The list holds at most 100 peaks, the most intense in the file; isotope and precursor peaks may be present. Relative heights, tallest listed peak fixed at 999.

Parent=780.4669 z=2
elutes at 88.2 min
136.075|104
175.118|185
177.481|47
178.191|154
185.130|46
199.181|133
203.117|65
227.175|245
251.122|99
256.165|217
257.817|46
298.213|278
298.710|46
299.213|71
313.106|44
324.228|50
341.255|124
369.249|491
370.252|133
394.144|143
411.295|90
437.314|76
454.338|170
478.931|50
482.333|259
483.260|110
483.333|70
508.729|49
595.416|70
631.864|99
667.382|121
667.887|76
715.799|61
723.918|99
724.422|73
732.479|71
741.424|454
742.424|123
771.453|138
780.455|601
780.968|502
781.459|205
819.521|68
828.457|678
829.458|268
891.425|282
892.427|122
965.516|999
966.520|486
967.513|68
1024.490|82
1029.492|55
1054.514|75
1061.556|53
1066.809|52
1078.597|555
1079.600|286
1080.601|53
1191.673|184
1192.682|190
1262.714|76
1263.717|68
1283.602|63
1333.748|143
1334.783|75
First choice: LLAALLHSPQLVER (near certain, 99%)
Mods: none; Chemical formula: C71H122N20O19; Monoisotopic mass: 1558.9195 Da; Explained intensity: 70%; Cleavages seen: 9 of 13; Measured neutral mass: 1558.919 Da; Order not fixed by the main ion series: P9-E13
Identified fragments: 175.118 = y1, 185.130 = int. LA, 199.181 = a2, 227.175 = b2, 256.165 = int. LAA, 298.213 = b3, 299.213 = b3+i, 341.255 = a4, 369.249 = b4, 370.252 = b4+i, 454.338 = a5, 482.333 = b5, 483.260 = y8²⁺, 483.333 = b5+i, 595.416 = b6, 631.864 = y11²⁺, 667.382 = y12²⁺, 667.887 = y12²⁺+i, 723.918 = y13²⁺, 724.422 = y13²⁺+i, 732.479 = b7, 741.424 = y6, 742.424 = y6+i, 771.453 = prec-H2O²⁺, 828.457 = y7, 829.458 = y7+i, 965.516 = y8, 966.520 = y8+i, 1078.597 = y9, 1079.600 = y9+i, 1080.601 = y9+2i, 1191.673 = y10, 1192.682 = y10+i, 1262.714 = y11, 1263.717 = y11+i, 1333.748 = y12

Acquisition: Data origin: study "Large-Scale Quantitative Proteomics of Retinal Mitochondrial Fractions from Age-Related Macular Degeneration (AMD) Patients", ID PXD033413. Sample organism: Homo sapiens. The sample: material: retinal pigment epithelium, organelle-enriched fraction; clinical group: early AMD (Minnesota Grading System stage 2). The digesting enzyme was trypsin. Instrument | Orbitrap Fusion Lumos.